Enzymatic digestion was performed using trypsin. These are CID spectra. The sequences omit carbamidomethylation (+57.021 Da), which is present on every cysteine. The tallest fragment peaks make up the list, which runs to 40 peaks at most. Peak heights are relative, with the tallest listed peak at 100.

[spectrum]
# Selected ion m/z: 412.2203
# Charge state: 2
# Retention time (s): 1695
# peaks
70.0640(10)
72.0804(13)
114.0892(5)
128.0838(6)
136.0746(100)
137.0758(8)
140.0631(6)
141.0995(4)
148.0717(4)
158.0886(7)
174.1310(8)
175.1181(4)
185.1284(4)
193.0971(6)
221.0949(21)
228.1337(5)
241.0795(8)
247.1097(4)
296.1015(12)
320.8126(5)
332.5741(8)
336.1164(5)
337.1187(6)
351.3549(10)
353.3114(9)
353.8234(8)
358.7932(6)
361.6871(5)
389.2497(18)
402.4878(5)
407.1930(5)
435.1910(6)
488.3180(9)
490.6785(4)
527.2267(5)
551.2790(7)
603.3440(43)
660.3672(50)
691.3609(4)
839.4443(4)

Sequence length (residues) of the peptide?
7 residues long.

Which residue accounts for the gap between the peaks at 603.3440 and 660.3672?
With a residue mass of 57.0215, glycine (G) matches the gap of 57.0232.

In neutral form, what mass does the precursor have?
Neutral mass = 2 × (m/z − 1.00728) = 822.426 Da.

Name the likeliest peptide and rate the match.
YGDVTIR
Confidence in the match: 0.99
Not ruled out: -

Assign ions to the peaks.
72.0804 imm(V) | 136.0746 imm(Y) | 175.1181 y1 | 193.0971 a2 | 221.0949 b2 | 336.1164 b3 | 389.2497 y3 | 407.1930 a4 | 435.1910 b4 | 488.3180 y4 | 603.3440 y5 | 660.3672 y6